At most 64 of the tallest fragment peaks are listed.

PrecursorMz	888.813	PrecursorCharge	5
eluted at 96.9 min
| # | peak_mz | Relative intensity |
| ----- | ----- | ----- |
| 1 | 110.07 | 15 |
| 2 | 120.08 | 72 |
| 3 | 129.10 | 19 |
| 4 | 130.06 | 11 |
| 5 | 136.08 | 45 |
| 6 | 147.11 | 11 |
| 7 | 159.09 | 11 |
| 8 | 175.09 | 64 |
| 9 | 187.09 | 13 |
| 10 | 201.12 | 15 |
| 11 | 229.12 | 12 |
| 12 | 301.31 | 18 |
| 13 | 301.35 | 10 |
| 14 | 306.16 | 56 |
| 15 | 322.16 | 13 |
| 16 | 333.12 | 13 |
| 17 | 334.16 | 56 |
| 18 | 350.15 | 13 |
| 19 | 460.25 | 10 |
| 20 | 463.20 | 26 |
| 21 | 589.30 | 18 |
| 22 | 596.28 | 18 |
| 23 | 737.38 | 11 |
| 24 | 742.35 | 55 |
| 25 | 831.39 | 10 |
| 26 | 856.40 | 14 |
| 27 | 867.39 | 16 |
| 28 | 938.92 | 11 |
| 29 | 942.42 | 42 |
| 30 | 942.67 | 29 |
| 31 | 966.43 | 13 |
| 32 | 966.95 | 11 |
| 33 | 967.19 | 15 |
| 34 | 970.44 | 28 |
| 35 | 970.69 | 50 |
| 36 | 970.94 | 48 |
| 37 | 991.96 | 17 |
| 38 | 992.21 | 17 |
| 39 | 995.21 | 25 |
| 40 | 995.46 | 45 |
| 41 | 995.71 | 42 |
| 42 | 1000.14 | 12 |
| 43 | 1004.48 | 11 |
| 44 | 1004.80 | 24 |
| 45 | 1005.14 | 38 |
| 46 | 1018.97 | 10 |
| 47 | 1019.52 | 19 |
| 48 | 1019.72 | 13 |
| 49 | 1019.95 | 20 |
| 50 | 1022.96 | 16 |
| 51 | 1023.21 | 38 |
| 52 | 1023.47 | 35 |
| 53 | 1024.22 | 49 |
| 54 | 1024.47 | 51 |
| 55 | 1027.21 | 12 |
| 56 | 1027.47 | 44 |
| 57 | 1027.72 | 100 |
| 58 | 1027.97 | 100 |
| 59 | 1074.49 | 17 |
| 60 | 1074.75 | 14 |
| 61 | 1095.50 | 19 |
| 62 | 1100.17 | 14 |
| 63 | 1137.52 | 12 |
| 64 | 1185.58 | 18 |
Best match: FWEVISDEHGIDPTGSYHGDSDLQLERINVYYN[Deamidated]EAAGNK, 45% / FWEVISDEHGIDPTGSYHGDSDLQLERIN[Deamidated]VYYNEAAGNK, 10% / something unlisted, 45%
Observed mass: 4439.029 Da
Peak identities (top candidate): immonium H at 110.07; immonium F at 120.08; y1-H2O at 129.10; immonium Y at 136.08; y1 at 147.11; immonium W at 159.09; a2 at 306.16; b2 at 334.16; y5 at 460.25; b3 at 463.20; y6 at 589.30; y8 at 867.39; y27+++ at 1004.80; b30+++ at 1137.52; y21++ at 1185.58

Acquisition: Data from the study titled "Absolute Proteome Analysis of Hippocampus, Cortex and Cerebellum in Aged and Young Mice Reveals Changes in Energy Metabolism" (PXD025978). Material from Mus musculus was analysed. Digested with trypsin. Fragmentation: HCD; instrument: Q Exactive HF.